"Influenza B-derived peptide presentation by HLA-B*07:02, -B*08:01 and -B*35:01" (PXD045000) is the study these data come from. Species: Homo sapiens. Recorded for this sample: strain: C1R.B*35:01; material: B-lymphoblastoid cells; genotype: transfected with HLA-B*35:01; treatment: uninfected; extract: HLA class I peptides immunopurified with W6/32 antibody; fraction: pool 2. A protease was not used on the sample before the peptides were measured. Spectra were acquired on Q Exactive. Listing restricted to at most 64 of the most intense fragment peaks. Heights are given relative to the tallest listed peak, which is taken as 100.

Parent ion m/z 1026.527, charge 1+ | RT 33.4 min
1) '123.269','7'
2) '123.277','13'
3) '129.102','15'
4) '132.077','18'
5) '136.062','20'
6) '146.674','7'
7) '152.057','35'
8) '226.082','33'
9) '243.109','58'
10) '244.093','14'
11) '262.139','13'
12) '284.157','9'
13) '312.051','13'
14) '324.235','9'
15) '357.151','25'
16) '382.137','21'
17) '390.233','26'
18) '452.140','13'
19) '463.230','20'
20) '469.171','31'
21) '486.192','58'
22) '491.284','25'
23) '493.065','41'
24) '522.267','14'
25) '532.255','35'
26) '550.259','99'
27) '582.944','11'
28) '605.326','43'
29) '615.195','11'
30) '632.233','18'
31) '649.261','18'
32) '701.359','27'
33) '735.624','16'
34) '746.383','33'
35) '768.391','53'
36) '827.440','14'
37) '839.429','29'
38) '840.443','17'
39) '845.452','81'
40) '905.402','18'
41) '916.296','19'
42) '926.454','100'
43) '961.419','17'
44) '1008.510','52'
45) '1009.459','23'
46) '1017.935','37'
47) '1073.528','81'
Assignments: 701.359 y6+; 463.230 b4+; 550.259 b5+; 746.383 b7+; 845.452 b8+; 532.255 b5-H2O+; 827.440 b8-H2O+; 522.267 a5+; 1008.510 p-H2O+
ID: VPEHSPVVY (prob. 99%)
Modified residues: none | Matched intensity: 27% | Bond coverage: 5 of 8 | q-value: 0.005 | Protein match: Eukaryotic translation initiation factor 4 gamma 3 (EIF4G3, O43432) | Location: 188-196 | Observed mass: 1025.520 Da | Residues the ladder does not order: V1-E3, P6-V7